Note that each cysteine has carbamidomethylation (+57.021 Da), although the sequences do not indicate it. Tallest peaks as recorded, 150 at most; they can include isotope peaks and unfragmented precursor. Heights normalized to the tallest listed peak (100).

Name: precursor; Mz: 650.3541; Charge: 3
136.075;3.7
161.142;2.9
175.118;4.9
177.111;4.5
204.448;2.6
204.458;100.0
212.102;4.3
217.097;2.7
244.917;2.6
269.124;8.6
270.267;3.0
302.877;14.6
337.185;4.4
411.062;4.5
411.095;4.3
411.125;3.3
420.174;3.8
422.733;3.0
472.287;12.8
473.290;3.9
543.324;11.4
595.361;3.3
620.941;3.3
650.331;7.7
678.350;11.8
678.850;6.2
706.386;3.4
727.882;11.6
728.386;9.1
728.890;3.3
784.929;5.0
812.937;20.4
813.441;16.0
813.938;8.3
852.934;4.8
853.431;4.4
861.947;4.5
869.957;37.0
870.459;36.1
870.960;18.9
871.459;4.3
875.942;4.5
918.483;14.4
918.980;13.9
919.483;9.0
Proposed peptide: LPNGLVIASLENYAPLSR with a sodium ion in place of a proton (+21.982 Da); the site is not settled (high)
Protein match: Cytochrome b-c1 complex subunit 2, mitochondrial (Uqcrc2, Q9DB77)
Residues: 43-60
Fragment annotation: 136.075 [Y immonium]; 175.118 [y1]; 212.102 [internal PN]; 269.124 [internal PNG]; 472.287 [y4]; 473.290 [y4 M+1]; 543.324 [y5]; 678.350 [y12(2+)]; 678.850 [y12(2+) M+1]; 706.386 [y6]; 727.882 [y13(2+)]; 728.386 [y13(2+) M+1]; 728.890 [y13(2+) M+2]; 812.937 [y15(2+)]; 813.441 [y15(2+) M+1]; 813.938 [y15(2+) M+2]; 869.957 [y16(2+)]; 870.459 [y16(2+) M+1]; 870.960 [y16(2+) M+2]; 871.459 [y16(2+) M+3]; 918.483 [y17(2+)]; 918.980 [y17(2+) M+1]; 919.483 [y17(2+) M+2]

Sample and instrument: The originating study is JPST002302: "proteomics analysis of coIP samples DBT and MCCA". Material from Mus musculus was analysed. Sample conditions: genotype: wild type; treatment: IgG control pull-down. Enzyme used for proteolysis: trypsin. Data were collected with HCD fragmentation on Q Exactive.